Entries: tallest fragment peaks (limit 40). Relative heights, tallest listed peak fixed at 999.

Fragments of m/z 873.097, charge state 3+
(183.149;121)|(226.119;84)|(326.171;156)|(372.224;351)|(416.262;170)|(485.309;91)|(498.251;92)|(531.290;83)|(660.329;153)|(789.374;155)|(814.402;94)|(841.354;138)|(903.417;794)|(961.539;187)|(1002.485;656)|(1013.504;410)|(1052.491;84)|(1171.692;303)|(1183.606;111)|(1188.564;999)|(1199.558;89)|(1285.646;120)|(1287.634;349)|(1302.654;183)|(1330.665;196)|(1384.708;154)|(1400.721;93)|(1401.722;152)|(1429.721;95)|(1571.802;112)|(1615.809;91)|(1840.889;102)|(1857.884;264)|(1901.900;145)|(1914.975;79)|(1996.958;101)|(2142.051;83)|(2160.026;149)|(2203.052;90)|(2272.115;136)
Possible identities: {"[+43.0058]-GIFHNNDKTFLVWVNEEDQLR": "80%"}
Matched peaks:
| m/z | ion |
|---|---|
| 416.262 | y3+ |
| 531.290 | y4+ |
| 660.329 | y5+ |
| 789.374 | y6+ |
| 903.417 | y7+ |
| 1002.485 | y8+ |
| 1188.564 | y9+ |
| 1287.634 | y10+ |
| 1400.721 | y11+ |
| 498.251 | b4+ |
| 841.354 | b7+ |
| 1330.665 | b11+ |
| 1429.721 | b12+ |
| 1615.809 | b13+ |
| 1052.491 | b9-H2O+ |
| 1199.558 | b10-H2O+ |
| 1302.654 | a11+ |
| 1401.722 | a12+ |

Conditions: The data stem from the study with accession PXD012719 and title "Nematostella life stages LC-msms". Material from Nematostella vectensis was analysed. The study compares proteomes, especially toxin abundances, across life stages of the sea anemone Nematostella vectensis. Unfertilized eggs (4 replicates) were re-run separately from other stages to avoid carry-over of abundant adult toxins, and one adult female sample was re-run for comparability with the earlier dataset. The proteins were cleaved with trypsin. Instrument: Q Exactive. Fragment m/z values are singly charged equivalents where a charge could be assigned, and as recorded otherwise.